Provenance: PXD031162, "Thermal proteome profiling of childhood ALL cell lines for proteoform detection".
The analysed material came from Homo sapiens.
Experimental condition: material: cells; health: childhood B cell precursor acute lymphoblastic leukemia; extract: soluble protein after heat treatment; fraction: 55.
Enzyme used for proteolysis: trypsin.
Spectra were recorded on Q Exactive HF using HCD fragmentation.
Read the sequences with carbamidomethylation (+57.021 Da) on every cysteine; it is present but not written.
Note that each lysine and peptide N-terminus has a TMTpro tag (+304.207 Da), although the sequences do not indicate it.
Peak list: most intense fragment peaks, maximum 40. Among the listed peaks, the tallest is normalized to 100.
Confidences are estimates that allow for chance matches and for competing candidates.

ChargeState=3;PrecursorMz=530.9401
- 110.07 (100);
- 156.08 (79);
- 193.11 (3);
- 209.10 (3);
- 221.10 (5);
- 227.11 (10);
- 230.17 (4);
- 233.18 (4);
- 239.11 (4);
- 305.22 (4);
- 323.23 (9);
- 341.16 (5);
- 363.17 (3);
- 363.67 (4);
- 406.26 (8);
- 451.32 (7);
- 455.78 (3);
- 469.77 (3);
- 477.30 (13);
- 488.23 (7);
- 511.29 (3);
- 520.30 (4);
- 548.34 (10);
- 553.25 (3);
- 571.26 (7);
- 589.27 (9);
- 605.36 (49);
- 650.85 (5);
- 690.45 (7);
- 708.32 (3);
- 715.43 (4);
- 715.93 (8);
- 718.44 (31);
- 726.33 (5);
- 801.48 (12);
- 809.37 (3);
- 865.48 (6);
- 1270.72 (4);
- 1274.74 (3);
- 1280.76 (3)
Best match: TAAGLM(ox)HTFNAH, very strong
Modified residues: oxidation on M6 | Elemental formula: C63[13C]7H108N18[15N]2O20S | Calculated monoisotopic mass: 1589.7945 Da | Precursor mass error: +2.5 ppm | Share of listed intensity explained: 85% | Bond coverage: 11 of 11 | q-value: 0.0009 | Observed mass: 1589.798 Da | Peptide ends: one end was not made by the enzyme | Order not shown by the fragments: none
What each peak is: 156.08 = y1 +H, 227.11 = y2 +A, 341.16 = y3 +N, 488.23 = y4 +F, 589.27 = y5 +T, 726.33 = y6 +H, 363.67 = y6++, 406.26 = b1 +T, 477.30 = b2 +A, 548.34 = b3 +A, 605.36 = b4 +G, 718.44 = b5 +L, 865.48 = b6 +M(ox), 209.10 = y2-H2O, 571.26 = y5-H2O, 708.32 = y6-H2O, 809.37 = y7-CH4SO, 801.48 = b6-CH4SO, 690.45 = a5, 221.10 = internal HT-H2O, 239.11 = internal HT, 363.17 = internal TFN, 110.07 = immonium H, 305.22 = cleaved tag